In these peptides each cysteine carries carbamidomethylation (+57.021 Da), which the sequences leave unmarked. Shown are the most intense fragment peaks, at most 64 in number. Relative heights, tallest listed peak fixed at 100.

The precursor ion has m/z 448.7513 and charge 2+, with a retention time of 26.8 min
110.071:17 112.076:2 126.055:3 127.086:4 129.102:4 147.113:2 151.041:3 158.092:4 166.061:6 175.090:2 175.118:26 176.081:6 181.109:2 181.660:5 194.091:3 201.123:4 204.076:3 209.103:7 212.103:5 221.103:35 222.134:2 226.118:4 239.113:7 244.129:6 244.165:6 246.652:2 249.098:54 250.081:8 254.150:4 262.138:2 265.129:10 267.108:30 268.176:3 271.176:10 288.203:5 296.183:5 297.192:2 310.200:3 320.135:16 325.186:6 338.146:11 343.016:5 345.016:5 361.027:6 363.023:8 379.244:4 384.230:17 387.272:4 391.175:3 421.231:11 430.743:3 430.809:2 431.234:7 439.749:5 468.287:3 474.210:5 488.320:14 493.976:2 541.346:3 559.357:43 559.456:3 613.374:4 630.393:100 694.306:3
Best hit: EHAATVLR
Confidence in the match: 99%
Modified residues: none
Formula: C38H65N13O12
Precursor mass error: +0.5 ppm
Matched intensity: 66%
Bonds covered: 7 of 7
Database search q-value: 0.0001
From protein: Phenolphthiocerol/phthiocerol polyketide synthase subunit E (ppsE, P9WQE1)
Position in protein: 512-519
Species: Mycobacterium tuberculosis
Ion assignments:
630.39: y6
249.10: b2-18
559.36: y5
267.11: b2
175.12: y1
110.07: imm(H)
384.23: y7^2+
320.14: b3-18
488.32: y4
338.15: b3
271.18: y2-17
239.11: a2
209.10: int HA
244.13: int AAT
439.75: precursor-18^2+
288.20: y2
201.12: int TV
226.12: int AAT-18
158.09: y1-17
387.27: y3
391.18: b4-18
541.35: y5-18
181.11: int HA-28

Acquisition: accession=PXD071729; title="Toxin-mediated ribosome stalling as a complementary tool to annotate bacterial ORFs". Sampled organism(s): Mycobacterium tuberculosis H37Rv. For digestion, trypsin was used. Spectra were acquired on Orbitrap Eclipse.